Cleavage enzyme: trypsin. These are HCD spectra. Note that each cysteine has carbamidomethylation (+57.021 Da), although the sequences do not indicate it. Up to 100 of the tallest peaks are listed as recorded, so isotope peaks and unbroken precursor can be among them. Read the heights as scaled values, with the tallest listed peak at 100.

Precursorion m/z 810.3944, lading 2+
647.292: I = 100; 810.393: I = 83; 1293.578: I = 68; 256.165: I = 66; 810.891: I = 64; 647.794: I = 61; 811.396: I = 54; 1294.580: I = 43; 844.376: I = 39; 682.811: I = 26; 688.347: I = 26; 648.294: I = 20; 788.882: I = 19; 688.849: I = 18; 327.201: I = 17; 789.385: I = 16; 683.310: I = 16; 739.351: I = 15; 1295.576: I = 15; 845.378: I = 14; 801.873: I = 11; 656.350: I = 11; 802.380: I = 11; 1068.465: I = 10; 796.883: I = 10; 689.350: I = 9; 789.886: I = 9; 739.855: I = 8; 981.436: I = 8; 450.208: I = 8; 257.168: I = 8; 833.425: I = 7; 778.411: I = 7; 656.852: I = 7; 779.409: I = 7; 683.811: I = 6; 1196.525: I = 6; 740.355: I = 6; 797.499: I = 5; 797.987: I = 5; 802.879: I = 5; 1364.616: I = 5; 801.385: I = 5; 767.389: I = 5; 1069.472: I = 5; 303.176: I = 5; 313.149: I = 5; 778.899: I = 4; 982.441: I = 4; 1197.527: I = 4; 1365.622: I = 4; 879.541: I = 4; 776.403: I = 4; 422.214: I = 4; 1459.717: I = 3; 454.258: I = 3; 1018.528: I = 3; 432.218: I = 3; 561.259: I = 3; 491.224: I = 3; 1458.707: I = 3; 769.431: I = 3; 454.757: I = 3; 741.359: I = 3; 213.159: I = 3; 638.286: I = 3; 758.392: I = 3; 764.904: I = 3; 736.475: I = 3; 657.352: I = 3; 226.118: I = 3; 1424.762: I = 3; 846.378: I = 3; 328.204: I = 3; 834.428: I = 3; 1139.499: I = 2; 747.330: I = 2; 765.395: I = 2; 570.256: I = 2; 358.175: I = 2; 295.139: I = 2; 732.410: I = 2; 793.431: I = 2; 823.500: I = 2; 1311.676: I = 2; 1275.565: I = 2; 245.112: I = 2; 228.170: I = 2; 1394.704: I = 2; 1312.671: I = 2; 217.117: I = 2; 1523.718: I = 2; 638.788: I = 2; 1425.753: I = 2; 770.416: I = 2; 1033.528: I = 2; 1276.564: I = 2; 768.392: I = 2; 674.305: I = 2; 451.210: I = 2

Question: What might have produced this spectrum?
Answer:
- [Carbamyl]-VLAPGASHPGEEEGAR	0.99

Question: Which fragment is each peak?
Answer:
226.118 internal-APG
228.170 a(2)
256.165 b(2)
257.168 b(2) M+1
303.176 y(3)
313.149 internal-PGAS
327.201 b(3)
328.204 b(3) M+1
432.218 y(4)
450.208 internal-PGASH
451.210 internal-PGASH M+1
491.224 y(9)²⁺
561.259 y(5)
570.256 y(11)²⁺
638.286 y(13)-H2O²⁺
638.788 y(13)-H2O²⁺ M+1
647.292 y(13)²⁺
647.794 y(13)²⁺ M+1
648.294 y(13)²⁺ M+2
682.811 y(14)²⁺
683.310 y(14)²⁺ M+1
683.811 y(14)²⁺ M+2
739.351 y(15)²⁺
739.855 y(15)²⁺ M+1
740.355 y(15)²⁺ M+2
747.330 y(7)
758.392 b(8)-H2O
776.403 b(8)
801.385 parent-H2O²⁺
801.873 parent-NH3²⁺
802.380 parent-NH3²⁺ M+1
802.879 parent-NH3²⁺ M+2
810.393 parent²⁺
810.891 parent²⁺ M+1
811.396 parent²⁺ M+2
844.376 y(8)
845.378 y(8) M+1
846.378 y(8) M+2
981.436 y(9)
982.441 y(9) M+1
1068.465 y(10)
1069.472 y(10) M+1
1139.499 y(11)
1196.525 y(12)
1197.527 y(12) M+1
1275.565 y(13)-H2O
1276.564 y(13)-H2O M+1
1293.578 y(13)
1294.580 y(13) M+1
1295.576 y(13) M+2
1364.616 y(14)
1365.622 y(14) M+1